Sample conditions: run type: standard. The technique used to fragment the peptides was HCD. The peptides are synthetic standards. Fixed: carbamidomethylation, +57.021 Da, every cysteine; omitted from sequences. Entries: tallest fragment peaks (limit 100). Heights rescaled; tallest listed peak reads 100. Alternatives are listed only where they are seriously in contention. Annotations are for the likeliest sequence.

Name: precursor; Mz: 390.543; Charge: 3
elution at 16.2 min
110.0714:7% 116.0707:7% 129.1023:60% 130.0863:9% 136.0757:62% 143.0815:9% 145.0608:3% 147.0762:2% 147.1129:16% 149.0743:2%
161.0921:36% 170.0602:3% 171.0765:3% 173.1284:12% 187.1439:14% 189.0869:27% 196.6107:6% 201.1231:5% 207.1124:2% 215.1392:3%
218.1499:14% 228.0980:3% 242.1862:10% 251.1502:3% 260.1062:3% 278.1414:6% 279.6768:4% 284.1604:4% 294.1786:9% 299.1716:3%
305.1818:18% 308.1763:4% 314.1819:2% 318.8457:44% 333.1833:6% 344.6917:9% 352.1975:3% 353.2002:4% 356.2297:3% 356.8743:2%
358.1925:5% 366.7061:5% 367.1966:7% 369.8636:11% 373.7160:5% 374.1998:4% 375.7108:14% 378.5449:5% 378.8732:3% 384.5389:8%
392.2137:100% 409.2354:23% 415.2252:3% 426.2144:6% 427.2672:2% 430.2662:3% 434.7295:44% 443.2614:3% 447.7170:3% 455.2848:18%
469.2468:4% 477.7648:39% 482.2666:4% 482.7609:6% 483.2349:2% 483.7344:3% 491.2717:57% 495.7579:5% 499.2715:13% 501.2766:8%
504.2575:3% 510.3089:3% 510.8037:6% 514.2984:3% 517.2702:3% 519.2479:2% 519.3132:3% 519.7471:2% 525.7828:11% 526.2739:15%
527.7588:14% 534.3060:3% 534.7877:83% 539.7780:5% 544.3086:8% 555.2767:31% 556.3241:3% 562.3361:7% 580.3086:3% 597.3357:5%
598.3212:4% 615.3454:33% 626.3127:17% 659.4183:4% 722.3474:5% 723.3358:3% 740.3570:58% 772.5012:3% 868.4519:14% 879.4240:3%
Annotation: 147.1129 y1 +K, 218.1499 y2 +A, 305.1818 y3 +S, 392.2137 y4 +S, 196.6107 y4++, 555.2767 y5 +Y, 278.1414 y5++, 626.3127 y6 +A, 740.3570 y7 +N, 868.4519 y8 +K, 434.7295 y8++, 491.2717 y9++ +L, 534.7877 y10++ +S, 189.0869 b2 +TS, 430.2662 b4 +LK, 544.3086 b5 +N, 615.3454 b6 +A, 308.1763 b6++, 129.1023 y1-H2O, 130.0863 y1-NH3, 201.1231 y2-NH3, 374.1998 y4-H2O, 722.3474 y7-H2O, 723.3358 y7-NH3, 426.2144 y8-NH3++, 482.2666 y9-H2O++, 482.7609 y9-NH3++, 525.7828 y10-H2O++, 526.2739 y10-NH3++, 171.0765 b2-H2O, 284.1604 b3-H2O, 597.3357 b6-H2O, 598.3212 b6-NH3, 299.1716 b6-H2O++, 161.0921 a2, 384.5389 precursor-H2O+++, 242.1862 int. LK, 314.1819 int. KNA, 356.2297 int. LKN, 427.2672 int. LKNA, 443.2614 int. SLKN, 136.0757 immonium Y
Candidate peptides:
* TSLKNAYSSAK	99%
Modifications: none
Cleavages seen: 10 of 10
Order not shown by the fragments: none